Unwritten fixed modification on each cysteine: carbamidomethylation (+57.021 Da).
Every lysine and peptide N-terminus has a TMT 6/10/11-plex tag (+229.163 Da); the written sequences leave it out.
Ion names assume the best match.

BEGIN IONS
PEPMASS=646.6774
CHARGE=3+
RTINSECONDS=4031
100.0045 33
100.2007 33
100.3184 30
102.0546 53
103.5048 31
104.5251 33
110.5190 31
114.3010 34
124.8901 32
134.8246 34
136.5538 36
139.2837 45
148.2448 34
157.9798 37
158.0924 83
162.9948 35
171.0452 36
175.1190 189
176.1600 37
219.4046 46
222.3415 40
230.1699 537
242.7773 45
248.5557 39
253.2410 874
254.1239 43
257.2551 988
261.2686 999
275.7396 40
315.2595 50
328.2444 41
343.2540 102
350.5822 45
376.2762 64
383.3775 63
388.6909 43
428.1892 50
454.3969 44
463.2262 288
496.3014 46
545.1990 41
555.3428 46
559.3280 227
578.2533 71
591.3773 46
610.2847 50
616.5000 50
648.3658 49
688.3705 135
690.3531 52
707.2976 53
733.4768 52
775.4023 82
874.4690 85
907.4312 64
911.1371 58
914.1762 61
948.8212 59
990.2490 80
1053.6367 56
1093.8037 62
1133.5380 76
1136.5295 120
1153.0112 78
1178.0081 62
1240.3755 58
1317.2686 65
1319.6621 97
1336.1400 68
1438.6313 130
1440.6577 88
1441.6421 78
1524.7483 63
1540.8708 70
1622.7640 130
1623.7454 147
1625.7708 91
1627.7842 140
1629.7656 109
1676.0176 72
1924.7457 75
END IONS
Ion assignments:
y1+: 175.12
y4+: 463.23
y5+: 578.25
y6+: 707.30
y10++: 690.35
b1+: 343.25
b3+: 559.33
b4+: 688.37
b5+: 775.40
b6+: 874.47
y1-NH3+: 158.09
a1+: 315.26
imm. E: 102.05
whole tag: 230.17
Top candidate: ITDESVKEDNSSR [almost certain, 99%]
Precursor mass error: -0.2 ppm | Intensity explained: 23% | Backbone bonds with an ion: 9 of 12 | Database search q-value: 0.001 | Organism: Mytilus galloprovincialis | Measured neutral mass: 1937.010 Da

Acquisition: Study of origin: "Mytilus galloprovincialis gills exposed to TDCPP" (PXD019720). In terms of species, the sample is from Mytilus galloprovincialis. Conditions of this sample: run type: fraction series; material: gills; mixed conditions: control, solvent control (acetone) and TDCPP 10 µg/L at 7 and 28 days; extract: high pH reversed-phase peptide fraction; fraction: fraction 2. Digestion was done with trypsin. The instrument used was LTQ Orbitrap Elite.